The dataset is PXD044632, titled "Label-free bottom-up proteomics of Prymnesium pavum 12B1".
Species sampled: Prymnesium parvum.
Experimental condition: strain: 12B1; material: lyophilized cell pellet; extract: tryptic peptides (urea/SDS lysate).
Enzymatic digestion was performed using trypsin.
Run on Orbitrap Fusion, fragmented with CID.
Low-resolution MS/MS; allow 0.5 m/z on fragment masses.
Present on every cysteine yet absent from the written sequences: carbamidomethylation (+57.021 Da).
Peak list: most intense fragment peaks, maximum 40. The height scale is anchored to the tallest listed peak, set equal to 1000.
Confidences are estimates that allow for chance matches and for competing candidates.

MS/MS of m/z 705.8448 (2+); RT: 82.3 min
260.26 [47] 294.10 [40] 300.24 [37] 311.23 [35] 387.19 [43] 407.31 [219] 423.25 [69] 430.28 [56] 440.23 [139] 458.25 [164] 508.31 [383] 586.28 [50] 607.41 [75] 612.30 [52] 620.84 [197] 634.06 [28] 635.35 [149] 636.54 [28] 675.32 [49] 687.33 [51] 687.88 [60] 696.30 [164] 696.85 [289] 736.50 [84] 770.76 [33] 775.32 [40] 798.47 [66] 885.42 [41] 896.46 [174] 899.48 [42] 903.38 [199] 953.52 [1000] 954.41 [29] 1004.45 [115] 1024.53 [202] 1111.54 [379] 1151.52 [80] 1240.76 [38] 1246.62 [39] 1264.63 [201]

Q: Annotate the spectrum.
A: {"y(8)": 953.52, "y(4)": 508.31, "y(10)": 1111.54, "precursor-H2O^2+": 696.85, "y(3)": 407.31, "y(9)": 1024.53, "b(12)": 1264.63, "b(9)": 903.38, "y(11)^2+": 620.84, "y(7)": 896.46, "b(5)": 458.25, "b(5)-H2O": 440.23, "b(10)": 1004.45, "y(6)": 736.50, "b(11)": 1151.52, "y(5)": 607.41, "a(5)": 430.28, "b(7)": 675.32, "y(2)": 260.26, "b(4)": 387.19, "b(9)-H2O": 885.42, "b(12)-H2O": 1246.62, "b(3)": 300.24, "y(8) isotope": 954.41}

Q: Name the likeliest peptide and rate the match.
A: GLESAGCEVTFLK (0.99)

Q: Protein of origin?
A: Flavodoxin-like domain-containing protein (AB1Y20_004401, A0AB34IYQ8), residues 91 to 103.

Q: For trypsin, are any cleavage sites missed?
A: None were missed.

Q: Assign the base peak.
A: m/z 953.52 is due to y(8), that is, the last 8 residues (GCEVTFLK), charge 1+.